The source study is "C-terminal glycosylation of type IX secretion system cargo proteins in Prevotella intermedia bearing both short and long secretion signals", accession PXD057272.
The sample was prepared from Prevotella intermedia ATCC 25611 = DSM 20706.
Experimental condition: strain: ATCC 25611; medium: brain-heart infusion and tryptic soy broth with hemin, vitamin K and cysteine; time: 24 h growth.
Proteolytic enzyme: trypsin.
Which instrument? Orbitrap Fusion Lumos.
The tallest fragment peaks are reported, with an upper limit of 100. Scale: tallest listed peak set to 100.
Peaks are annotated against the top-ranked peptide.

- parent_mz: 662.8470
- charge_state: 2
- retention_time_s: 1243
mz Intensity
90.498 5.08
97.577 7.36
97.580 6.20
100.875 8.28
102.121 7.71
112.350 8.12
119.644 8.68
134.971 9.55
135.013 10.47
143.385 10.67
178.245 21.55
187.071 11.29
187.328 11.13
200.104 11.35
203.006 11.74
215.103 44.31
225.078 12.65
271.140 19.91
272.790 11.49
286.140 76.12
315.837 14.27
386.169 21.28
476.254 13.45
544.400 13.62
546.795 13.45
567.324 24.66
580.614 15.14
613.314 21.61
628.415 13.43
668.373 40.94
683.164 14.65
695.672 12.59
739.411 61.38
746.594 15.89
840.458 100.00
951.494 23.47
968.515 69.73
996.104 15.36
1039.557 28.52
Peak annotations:
567.324: y4
668.373: y5 +T
739.411: y6 +A
840.458: y7 +T
968.515: y8 +Q
1039.557: y9 +A
613.314: y11(2+) +DA
215.103: b2 +VD
286.140: b3 +A
951.494: y8-17
476.254: y8-17(2+)
546.795: y10-18(2+)
187.071: internal DA
200.104: internal AQ
271.140: internal AAQ
386.169: internal DAAQ
Suggested sequence: VDAAQTATYTRK (high, 99%)
Molecular formula: C56H93N17O20; Calculated mass: 1323.6783 Da; Bonds covered: 8 of 11; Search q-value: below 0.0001; Measured neutral mass: 1323.679 Da; Residues the ladder does not order: Y9-K12